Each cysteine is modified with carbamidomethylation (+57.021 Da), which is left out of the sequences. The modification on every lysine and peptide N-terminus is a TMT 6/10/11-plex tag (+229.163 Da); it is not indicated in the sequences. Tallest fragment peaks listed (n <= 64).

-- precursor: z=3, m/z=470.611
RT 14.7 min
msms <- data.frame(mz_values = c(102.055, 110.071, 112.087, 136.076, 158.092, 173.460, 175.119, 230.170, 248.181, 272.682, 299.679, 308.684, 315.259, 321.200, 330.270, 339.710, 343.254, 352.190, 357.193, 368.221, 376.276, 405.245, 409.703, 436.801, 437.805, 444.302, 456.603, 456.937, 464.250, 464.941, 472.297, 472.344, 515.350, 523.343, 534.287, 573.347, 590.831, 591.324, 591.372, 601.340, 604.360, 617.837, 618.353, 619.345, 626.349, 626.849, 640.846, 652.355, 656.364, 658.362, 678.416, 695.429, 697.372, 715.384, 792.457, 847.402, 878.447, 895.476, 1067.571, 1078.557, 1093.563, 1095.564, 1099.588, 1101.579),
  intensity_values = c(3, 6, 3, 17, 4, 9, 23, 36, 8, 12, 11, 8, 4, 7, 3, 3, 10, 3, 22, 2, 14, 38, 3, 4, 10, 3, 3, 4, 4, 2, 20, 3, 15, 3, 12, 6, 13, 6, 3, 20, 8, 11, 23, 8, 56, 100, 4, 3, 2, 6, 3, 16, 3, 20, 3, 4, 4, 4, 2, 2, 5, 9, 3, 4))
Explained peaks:
- 102.06: E immonium
- 112.09: R-NH3 immonium
- 136.08: Y immonium
- 158.09: y1-NH3
- 175.12: y1
- 230.17: intact tag
- 315.26: a1
- 339.71: y3-NH3²⁺
- 343.25: b1
- 368.22: y4-NH3²⁺
- 405.25: y5²⁺
- 444.30: a2
- 472.30: b2
- 515.35: y2-NH3
- 534.29: y7²⁺
- 573.35: a3
- 601.34: b3
- 618.35: b7²⁺
- 658.36: b4
- 678.42: y3-NH3
- 697.37: b5-H2O
- 715.38: b5
- 792.46: y5-NH3
- 878.45: b6
- 1067.57: y7
Putative peptide: IEEGGYKR
Probability correct: 99%
Modifications: only the fixed ones | Elemental formula: C57[13C]8H106N14[15N]2O18 | Explained intensity: 42% | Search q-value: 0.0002 | From protein: NAD-capped RNA hydrolase NUDT12 (NUDT12, Q9BQG2) | Position in protein: 293-300

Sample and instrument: The sample was prepared from Homo sapiens. Sample conditions: material: sperm from semen; clinical group: normal. The digestion used trypsin. Instrument = Orbitrap Fusion; fragmentation = HCD.